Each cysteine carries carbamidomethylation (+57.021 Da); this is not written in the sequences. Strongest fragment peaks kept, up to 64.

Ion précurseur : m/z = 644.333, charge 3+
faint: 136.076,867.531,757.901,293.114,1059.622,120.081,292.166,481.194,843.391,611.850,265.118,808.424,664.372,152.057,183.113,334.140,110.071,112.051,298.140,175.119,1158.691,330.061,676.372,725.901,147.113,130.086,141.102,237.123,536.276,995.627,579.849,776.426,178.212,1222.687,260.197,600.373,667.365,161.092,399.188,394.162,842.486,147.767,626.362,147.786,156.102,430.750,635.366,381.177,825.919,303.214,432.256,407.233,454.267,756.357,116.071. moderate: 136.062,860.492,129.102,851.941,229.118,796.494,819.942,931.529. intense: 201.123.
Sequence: DLSTYEYKAPVKEM[Oxidation]LK
Confidence: 99%
Not ruled out: none in contention
Modifications: oxidation on M14
Cleavages seen: 13 of 15
Measured neutral mass: 1929.977 Da
Residues the ladder does not order: D1-L2, P10-V11
Fragment matches: a2 = 201.123, y7 = 860.492, y1-H2O = 129.102, y14++ = 851.941, b2 = 229.118, y7-CH4SO = 796.494, y14-CH4SO++ = 819.942, y8 = 931.529, immonium Y = 136.076, y8-CH4SO = 867.531, y12++ = 757.901, int(YE) = 293.114, y9 = 1059.622, int(YK) = 292.166, int(STYE) = 481.194, y10++ = 611.850, int(TY) = 265.118, y13++ = 808.424, y5 = 664.372, b3-H2O = 298.140, y10-CH4SO = 1158.691, y11++ = 676.372, y12-CH4SO++ = 725.901, y1 = 147.113, y1-NH3 = 130.086, int(TY-CO) = 237.123, y4 = 536.276, y9-CH4SO = 995.627, y10-CH4SO++ = 579.849, y13-CH4SO++ = 776.426, y10 = 1222.687, y2 = 260.197, y5-CH4SO = 600.373, y11-H2O++ = 667.365, b4-H2O = 399.188, int(TYE) = 394.162, y7-H2O = 842.486, y7++ = 430.750, y3 = 407.233, int(PVKE) = 454.267

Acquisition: Derived from Borreliella burgdorferi. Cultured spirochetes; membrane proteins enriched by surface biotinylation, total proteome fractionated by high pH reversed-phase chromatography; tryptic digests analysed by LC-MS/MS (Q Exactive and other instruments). Recorded for this sample: run type: fraction series; strain: B31-5A4; extract: total proteome, high pH reversed-phase fractionation; fraction: fraction 2.